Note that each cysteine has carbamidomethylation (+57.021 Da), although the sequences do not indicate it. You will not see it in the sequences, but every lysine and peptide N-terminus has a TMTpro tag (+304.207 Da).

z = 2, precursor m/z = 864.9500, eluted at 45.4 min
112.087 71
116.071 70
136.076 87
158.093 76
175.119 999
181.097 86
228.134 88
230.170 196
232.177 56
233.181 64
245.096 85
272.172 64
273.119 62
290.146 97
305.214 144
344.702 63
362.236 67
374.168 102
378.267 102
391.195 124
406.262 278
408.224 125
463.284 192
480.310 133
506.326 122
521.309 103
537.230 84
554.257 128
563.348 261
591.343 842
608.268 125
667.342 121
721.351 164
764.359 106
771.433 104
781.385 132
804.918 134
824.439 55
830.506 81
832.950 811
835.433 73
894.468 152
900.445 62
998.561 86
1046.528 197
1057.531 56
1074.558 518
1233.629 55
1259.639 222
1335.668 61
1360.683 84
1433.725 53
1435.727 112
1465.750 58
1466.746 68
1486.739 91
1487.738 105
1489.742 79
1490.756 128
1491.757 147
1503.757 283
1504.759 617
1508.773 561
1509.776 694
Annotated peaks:
y1+ 175.119
y2+ 290.146
y3+ 391.195
y4+ 554.257
y5+ 667.342
y6+ 781.385
y7+ 894.468
b1+ 406.262
b2+ 463.284
b3+ 591.343
b5+ 835.433
y1-NH3+ 158.093
y2-NH3+ 273.119
y3-NH3+ 374.168
y4-NH3+ 537.230
y6-NH3+ 764.359
y9-CH4SO+ 1074.558
y11-CH4SO+ 1259.639
b5-CH4SO+ 771.433
b7-CH4SO+ 998.561
a1+ 378.267
a3+ 563.348
precursor-CH4SO++ 832.950
imm. R-NH3 112.087
imm. Y 136.076
cleaved tag 305.214
Proposed peptide: TGQPM(+15.99)INLYTDR [firm, 99%]
PTMs: oxidation on M5 | Calculated monoisotopic mass: 1727.8837 Da | Explained intensity: 53% | Bonds covered: 10 of 11 | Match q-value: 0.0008 | Protein: RNA-binding protein FUS (FUS, P35637) | Protein's organism: Homo sapiens | Neutral mass: 1727.885 Da

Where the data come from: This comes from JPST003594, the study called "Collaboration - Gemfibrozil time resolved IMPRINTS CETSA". The sample was prepared from Homo sapiens. Conditions of this sample: strain: PC3; fraction: 7. The enzyme used for digestion was trypsin. Recorded with HCD fragmentation (instrument: Q Exactive).